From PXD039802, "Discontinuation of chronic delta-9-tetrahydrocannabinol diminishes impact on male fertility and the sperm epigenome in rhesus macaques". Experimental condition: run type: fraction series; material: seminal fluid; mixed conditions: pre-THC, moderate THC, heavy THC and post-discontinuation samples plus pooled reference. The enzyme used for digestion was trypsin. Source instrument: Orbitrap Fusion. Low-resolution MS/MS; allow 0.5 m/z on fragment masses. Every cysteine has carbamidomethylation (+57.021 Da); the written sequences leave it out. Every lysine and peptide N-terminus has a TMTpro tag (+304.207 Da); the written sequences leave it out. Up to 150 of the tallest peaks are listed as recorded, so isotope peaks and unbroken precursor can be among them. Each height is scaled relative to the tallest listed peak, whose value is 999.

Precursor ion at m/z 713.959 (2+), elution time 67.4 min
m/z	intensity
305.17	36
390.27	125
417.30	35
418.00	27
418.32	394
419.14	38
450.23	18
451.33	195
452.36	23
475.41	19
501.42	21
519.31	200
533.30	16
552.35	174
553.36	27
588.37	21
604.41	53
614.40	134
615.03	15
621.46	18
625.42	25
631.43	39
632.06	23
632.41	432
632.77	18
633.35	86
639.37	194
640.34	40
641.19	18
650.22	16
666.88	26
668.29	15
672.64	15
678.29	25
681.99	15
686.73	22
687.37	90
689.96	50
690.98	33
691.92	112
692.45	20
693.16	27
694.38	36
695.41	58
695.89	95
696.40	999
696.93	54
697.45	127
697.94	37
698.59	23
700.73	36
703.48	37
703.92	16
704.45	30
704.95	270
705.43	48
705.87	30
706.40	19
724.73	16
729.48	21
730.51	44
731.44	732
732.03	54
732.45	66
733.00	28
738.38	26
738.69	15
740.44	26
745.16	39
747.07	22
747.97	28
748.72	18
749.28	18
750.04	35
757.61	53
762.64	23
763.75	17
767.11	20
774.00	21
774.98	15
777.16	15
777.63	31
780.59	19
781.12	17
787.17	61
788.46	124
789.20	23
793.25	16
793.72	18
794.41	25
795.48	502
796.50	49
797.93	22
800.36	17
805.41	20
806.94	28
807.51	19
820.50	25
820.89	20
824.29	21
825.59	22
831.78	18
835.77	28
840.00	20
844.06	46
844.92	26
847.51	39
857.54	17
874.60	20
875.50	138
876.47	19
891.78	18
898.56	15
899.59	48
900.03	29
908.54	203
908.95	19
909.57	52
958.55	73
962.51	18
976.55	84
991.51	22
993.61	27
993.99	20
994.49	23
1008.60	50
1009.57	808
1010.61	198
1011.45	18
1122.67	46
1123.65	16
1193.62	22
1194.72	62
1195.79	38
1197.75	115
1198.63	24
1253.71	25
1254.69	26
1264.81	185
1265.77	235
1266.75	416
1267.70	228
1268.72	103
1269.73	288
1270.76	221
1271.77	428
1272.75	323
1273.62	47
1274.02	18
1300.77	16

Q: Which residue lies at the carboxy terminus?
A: Lysine (K).

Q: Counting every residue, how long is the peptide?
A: 8 residues long.

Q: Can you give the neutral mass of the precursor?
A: A neutral mass of 1425.903 Da follows from (m/z − 1.00728) × 2.

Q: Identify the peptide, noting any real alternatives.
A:
1. ITLVGSTK [0.99]

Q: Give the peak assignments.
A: a1 = 390.27; b1 = 418.32; b1 M+1 = 419.14; y1 = 451.33; y1 M+1 = 452.36; b2 = 519.31; y2 = 552.35; y2 M+1 = 553.36; a3 = 604.41; b3-18 = 614.40; b3 = 632.41; y3 = 639.37; y3 M+1 = 640.34; y4 = 696.40; prec-18(2+) = 704.95; b4 = 731.44; b5 = 788.46; y5 = 795.48; y5 M+1 = 796.50; b6 = 875.50; b6 M+1 = 876.47; y6 = 908.54; b7-18 = 958.55; b7 = 976.55; y7 = 1009.57; y7 M+1 = 1010.61